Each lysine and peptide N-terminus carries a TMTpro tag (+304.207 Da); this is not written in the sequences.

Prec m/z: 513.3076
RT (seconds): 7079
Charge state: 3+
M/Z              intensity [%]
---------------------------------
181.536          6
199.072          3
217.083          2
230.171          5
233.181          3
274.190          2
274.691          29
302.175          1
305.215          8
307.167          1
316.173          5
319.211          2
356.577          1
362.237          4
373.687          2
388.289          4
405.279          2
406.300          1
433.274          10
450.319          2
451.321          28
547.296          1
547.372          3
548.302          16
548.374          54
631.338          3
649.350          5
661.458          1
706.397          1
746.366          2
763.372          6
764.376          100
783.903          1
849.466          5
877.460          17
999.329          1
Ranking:
#1 GADTDLLPK (confidence 0.99)
Mods: only the fixed ones | Formula: C56[13C]14H118N12[15N]4O21 | Calculated monoisotopic mass: 1536.9009 Da | Intensity explained: 86% | Cleavages seen: 8 of 8 | Source protein: D-aminoacyl-tRNA deacylase 2 (Dtd2, Q8BHA3)
Assigned peaks: 764.376 -> b5; 548.374 -> y2; 274.691 -> y2++; 451.321 -> y1; 877.460 -> b6; 548.302 -> b3; 433.274 -> b2; 305.215 -> whole tag; 649.350 -> b4; 849.466 -> a6; 362.237 -> b1; 631.338 -> b4-H2O; 199.072 -> internal DT-H2O; 746.366 -> b5-H2O; 217.083 -> internal DT; 405.279 -> a2; 661.458 -> y3

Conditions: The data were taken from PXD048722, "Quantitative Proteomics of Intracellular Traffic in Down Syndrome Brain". Derived from Mus musculus. Recorded for this sample: strain: Ts65Dn x B6C3F1 offspring; material: cerebral cortex synaptic fraction; extract: Triton-insoluble synaptic fraction. Peptides were produced with trypsin as the protease. The mass spectrometer used for acquisition was Orbitrap Fusion.